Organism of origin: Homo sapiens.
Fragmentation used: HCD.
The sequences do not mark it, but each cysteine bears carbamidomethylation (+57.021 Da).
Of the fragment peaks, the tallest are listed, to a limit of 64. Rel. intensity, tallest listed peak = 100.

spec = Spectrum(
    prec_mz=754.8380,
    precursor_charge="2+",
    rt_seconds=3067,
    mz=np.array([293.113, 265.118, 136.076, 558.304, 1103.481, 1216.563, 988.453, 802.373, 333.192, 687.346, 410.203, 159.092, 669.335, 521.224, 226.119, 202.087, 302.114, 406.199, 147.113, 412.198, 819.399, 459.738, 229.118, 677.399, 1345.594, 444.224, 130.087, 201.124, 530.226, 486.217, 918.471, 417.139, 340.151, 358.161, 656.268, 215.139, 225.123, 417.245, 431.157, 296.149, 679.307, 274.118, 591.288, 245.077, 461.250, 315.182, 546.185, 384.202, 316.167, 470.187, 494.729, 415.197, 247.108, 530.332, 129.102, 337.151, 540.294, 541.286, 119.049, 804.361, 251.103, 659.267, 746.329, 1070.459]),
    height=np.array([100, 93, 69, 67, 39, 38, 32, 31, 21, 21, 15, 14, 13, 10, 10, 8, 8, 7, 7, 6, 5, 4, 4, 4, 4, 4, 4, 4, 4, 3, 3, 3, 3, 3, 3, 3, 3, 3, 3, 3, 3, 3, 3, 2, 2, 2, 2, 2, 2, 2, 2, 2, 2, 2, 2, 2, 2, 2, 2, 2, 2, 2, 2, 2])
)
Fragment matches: y1 = 147.113; y2 = 333.192; y3 = 461.250; y4 = 558.304; y5 = 687.346; y6 = 802.373; y7 = 988.453; y7²⁺ = 494.729; y8 = 1103.481; y9 = 1216.563; b2 = 293.113; b3 = 406.199; b4 = 521.224; y1-H2O = 129.102; y1-NH3 = 130.087; y2-H2O = 315.182; y2-NH3 = 316.167; y3-NH3 = 444.224; y4-H2O = 540.294; y5-H2O = 669.335; y7-NH3²⁺ = 486.217; a2 = 265.118; precursor-NH3²⁺ = 746.329; int LD-CO = 201.124; int PQ = 226.119; int LD = 229.118; int DE = 245.077; int DW-CO = 274.118; int DW = 302.114; int ELD-H2O = 340.151; int ELD = 358.161; int PQW = 412.198; int LDW = 415.197; int DWD = 417.139; int WDE = 431.157; int DEPQ = 470.187; int LDWD = 530.226; int DWDE = 546.185; imm. Y = 136.076; imm. W = 159.092
Top candidate: YELDWDEPQWK (very high)
Modifications: none
Elemental formula: C71H93N15O22
Calculated monoisotopic mass: 1507.6620 Da
Source protein: Trafficking protein particle complex subunit 11 (TRAPPC11, Q7Z392)
Taxon: Homo sapiens
Precursor neutral mass: 1507.661 Da
Residues the ladder does not order: Y1-E2